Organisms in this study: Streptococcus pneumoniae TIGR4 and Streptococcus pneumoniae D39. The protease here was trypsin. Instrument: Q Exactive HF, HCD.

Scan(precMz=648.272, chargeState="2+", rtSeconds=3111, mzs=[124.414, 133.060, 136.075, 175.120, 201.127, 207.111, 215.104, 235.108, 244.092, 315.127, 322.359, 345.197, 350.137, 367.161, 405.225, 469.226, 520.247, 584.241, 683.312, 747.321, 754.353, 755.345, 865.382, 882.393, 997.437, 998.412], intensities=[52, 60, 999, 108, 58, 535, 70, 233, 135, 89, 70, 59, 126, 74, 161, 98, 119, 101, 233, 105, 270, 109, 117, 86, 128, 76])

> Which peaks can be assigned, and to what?
imm. Y 136.075, y(1) 175.120, a(2) 207.111, b(2) 235.108, int. DQ 244.092, b(3) 350.137, y(3)-64 405.225, y(3) 469.226, y(4) 584.241, y(5) 747.321, y(6)-64 754.353, y(8)-64 997.437

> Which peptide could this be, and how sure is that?
YADQAYDFM[Oxidation]R
Estimated confidence: 0.99

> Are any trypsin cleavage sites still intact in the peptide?
No missed cleavages.

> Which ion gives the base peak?
The peak at m/z 136.075 is imm. Y: the immonium ion of tyrosine.

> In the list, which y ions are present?
y1, y3, y4 and y5.

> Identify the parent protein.
Small ribosomal subunit protein uS2 (rpsB, Q04HW3, Streptococcus pneumoniae), residues 49 to 58.